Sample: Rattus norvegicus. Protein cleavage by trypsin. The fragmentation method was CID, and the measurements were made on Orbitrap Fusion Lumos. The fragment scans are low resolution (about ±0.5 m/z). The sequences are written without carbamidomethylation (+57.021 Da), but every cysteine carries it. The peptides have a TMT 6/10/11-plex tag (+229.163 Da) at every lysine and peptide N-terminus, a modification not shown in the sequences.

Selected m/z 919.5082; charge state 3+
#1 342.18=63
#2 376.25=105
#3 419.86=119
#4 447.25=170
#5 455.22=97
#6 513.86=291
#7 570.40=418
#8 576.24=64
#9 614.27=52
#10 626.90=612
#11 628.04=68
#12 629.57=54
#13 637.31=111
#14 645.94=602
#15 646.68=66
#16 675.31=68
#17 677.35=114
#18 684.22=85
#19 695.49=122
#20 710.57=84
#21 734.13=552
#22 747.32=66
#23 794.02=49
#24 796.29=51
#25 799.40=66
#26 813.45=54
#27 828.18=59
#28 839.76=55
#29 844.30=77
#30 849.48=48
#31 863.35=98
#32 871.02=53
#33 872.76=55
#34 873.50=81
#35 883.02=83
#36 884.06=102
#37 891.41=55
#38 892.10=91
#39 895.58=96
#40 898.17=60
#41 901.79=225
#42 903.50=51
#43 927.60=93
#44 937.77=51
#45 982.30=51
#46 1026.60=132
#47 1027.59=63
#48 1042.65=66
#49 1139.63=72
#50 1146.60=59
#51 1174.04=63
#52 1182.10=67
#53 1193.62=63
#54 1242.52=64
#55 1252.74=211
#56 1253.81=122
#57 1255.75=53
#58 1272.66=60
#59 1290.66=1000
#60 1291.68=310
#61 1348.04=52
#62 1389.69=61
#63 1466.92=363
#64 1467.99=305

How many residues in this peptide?
Residue count: 23.

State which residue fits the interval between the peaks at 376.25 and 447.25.
A gap of 71.00 fits alanine (A), residue mass 71.04.

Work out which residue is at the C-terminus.
K = lysine.

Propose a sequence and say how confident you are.
LVGQGATAVLLDVPNSEGETEAK 0.99

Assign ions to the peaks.
376.25 is y1; 447.25 is y2; 576.24 is y3; 677.35 is y4; 863.35 is y6; 1193.62 is y9; 1290.66 is y10; 645.94 is y10^2; 1389.69 is y11; 695.49 is y11^2; 927.60 is b8; 1026.60 is b9; 513.86 is b9^2; 1139.63 is b10; 570.40 is b10^2; 1252.74 is b11; 626.90 is b11^2; 1466.92 is b13; 734.13 is b13^2; 883.02 is b16^2; 1272.66 is y10-18; 1146.60 is b21-18^2; 1182.10 is b22-18^2; 684.22 is b12^2 or b5; 1027.59 is b9 isotope; 1253.81 is b11 isotope; 1291.68 is y10 isotope; 1467.99 is b13 isotope